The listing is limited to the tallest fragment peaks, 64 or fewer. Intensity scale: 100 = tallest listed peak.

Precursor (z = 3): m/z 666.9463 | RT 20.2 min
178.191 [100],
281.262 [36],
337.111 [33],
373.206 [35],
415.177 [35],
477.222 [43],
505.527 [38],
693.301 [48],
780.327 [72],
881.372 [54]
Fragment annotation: {"477.222": "y4", "693.301": "y6 +SE", "780.327": "y7 +S", "881.372": "y8 +T"}
Rank 1: KAENSSNEEETSSEGNMR
Estimated probability: 60%
Other contenders: none of these (40%)
Observed mass: 1997.817 Da

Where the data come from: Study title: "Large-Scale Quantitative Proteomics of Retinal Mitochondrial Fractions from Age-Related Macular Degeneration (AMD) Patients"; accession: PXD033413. organism=Homo sapiens. Protease used: trypsin. Mass spectrometer: Orbitrap Fusion Lumos.